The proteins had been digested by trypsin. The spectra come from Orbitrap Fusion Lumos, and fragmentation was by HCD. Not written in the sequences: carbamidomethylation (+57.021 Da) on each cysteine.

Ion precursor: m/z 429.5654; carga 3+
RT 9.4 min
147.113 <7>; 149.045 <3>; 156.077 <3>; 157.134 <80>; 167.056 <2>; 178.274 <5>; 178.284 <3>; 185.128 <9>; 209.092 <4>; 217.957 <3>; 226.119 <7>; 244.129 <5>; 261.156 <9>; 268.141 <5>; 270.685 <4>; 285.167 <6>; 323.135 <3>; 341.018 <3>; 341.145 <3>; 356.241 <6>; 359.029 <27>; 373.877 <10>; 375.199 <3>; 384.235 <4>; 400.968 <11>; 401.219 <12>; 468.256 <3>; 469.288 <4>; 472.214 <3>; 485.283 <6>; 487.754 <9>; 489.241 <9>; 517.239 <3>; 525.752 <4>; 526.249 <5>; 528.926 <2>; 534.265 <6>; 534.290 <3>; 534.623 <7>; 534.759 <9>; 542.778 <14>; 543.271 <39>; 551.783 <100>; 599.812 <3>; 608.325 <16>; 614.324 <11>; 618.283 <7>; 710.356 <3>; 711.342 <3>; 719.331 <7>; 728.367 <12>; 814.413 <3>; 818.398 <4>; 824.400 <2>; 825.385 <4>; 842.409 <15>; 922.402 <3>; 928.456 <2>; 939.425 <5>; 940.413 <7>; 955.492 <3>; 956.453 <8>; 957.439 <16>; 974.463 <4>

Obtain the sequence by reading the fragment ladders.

Precursor m/z 429.5654, charge 3+, neutral mass 1285.674 Da.

y series | from C-terminus | start H2O + H+ (19.018):
y1 147.113: +128.095 = K
y2 261.156: +114.043 = N
y3 375.199: +114.043 = N
y4 489.241: +114.042 = N
y5 618.283: +129.042 = E
y6 719.331: +101.048 = T
y7 818.398: +99.067 = V
From the last y ion up to MH+: 468.28 = an unassigned stretch

The b series goes from the N-terminus, and its starting value is a proton (1.007):
b2 185.128: +184.121 = a gap that could be A + L/I
b4 469.288: +284.160 = a gap that could be Q + R

Putting the steps together: (184.121 Da)(284.160 Da)VTENNNK. This is not a full sequence.

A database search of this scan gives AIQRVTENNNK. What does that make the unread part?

Gap 184.121 -> AI (184.121)
Gap 284.160 -> QR (284.160)
Its calculated mass is 1285.674 Da, and the precursor gives 1285.674.

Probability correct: 99%
Peak labels:
- 147.113: y1
- 157.134: a2
- 185.128: b2
- 244.129: y2-NH3
- 261.156: y2
- 285.167: QR internal
- 375.199: y3
- 384.235: QRV internal
- 469.288: b4
- 472.214: y4-NH3
- 485.283: QRVT internal
- 487.754: y8++
- 489.241: y4
- 542.778: y9-H2O++
- 543.271: y9-NH3++
- 551.783: y9++
- 599.812: y10-NH3++
- 608.325: y10++
- 618.283: y5
- 719.331: y6
- 818.398: y7